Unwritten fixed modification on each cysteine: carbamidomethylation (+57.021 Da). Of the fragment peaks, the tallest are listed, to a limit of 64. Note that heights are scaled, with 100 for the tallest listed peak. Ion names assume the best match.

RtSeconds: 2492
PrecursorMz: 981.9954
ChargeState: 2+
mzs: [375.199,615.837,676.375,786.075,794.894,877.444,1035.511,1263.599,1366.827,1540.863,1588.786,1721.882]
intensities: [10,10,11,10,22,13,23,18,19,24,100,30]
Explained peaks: 676.375 y6 | 877.444 y8 +NS | 1035.511 y10 +TG | 1263.599 y12 +DL | 1588.786 y15 +PEV | 794.894 y15++ | 375.199 b3 +INF
Proposed peptides:
  INFPEVDLTGNSPDGFLK | 90%
Modifications: none
Monoisotopic mass: 1961.9735 Da
Bond coverage: 5 of 17
Measured neutral mass: 1961.976 Da

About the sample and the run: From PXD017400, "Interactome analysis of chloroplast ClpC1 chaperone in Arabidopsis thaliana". This sample is of Arabidopsis thaliana origin. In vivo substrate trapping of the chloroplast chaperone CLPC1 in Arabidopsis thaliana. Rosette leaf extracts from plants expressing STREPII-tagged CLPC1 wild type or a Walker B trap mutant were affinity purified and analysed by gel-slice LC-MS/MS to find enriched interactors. Sample conditions: material: rosette leaf, StrepTactin affinity eluate. Proteolytic enzyme: trypsin. Mass spectrometer: Q Exactive.